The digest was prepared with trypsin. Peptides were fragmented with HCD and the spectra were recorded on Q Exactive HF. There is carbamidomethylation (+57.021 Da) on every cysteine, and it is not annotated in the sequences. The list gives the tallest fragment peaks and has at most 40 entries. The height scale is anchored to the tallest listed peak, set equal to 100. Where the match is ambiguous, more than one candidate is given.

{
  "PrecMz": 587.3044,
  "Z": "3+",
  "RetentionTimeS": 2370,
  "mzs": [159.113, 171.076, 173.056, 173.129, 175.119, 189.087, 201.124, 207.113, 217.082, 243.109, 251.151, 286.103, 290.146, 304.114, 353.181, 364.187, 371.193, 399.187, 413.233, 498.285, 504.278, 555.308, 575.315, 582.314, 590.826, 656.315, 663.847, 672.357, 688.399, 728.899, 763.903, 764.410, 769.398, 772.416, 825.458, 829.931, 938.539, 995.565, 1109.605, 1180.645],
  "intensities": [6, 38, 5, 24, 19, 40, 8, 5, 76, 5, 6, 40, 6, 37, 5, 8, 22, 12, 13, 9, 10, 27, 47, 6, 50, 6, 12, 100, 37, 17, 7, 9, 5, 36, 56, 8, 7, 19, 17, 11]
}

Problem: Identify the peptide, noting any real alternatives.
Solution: TDSLYANGLHIAK[+86.0368]DR
Posterior probability: 90%
Alternative assignments: none in contention

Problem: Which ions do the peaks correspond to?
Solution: 672.357 is y11++, 217.082 is b2, 825.458 is y6, 590.826 is y10++, 575.315 is y4, 286.103 is b3-H2O, 189.087 is a2, 688.399 is y5, 304.114 is b3, 772.416 is y13++, 555.308 is y9++, 173.129 is internal SL-CO, 175.119 is y1, 995.565 is y8, 728.899 is y12++, 1109.605 is y9, 413.233 is y6++, 663.847 is y11-NH3++, 399.187 is b4-H2O, 1180.645 is y10, 504.278 is y3, 498.285 is y8++, 764.410 is y13-NH3++ isotope, 201.124 is internal SL, 364.187 is internal SLY, 829.931 is y14++, 763.903 is y13-NH3++, 938.539 is y7, 582.314 is y10-NH3++, 251.151 is internal LH, 290.146 is y2, 243.109 is internal ANG

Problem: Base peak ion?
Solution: m/z: 672.357 | Ion: y11++ | Description: the last 11 residues (YANGLHIAKDR), charge 2+

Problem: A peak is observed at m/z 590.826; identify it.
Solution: Assignment for m/z 590.826: y10++, i.e. the last 10 residues (ANGLHIAKDR), charge 2+.